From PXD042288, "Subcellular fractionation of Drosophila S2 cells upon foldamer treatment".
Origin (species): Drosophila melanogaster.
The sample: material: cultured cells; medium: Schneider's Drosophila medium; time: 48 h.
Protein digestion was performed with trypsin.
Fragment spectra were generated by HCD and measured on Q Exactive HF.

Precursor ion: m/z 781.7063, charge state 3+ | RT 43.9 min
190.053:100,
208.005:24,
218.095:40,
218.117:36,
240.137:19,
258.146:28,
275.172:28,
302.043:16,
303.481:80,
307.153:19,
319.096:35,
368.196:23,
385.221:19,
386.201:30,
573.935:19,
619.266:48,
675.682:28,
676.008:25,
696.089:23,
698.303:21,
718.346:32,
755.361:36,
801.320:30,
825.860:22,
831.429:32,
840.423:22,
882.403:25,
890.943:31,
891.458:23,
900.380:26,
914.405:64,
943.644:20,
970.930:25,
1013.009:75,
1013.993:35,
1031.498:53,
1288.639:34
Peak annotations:
- y2, 275.172
- y14^2, 840.423
- y15^2, 890.943
- y17^2, 1013.009
- b1, 190.053
- b2, 319.096
- b6, 801.320
- b15^2, 914.405
- b16^2, 970.930
- y2-NH3, 258.146
- y3-H2O, 385.221
- y3-NH3, 386.201
- y14-H2O^2, 831.429
First choice: [Acetyl]-M[Oxidation]EPFTHNDGNRDELIIQQK, probable
Formula: C99H155N29O35S; Mass error: +0.4 ppm; Intensity explained: 42%; Bonds covered: 8 of 18; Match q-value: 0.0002; Species: Drosophila melanogaster; Precursor neutral mass: 2342.097 Da; Order taken from the database: P3-F4, N7-I15, Q18-K19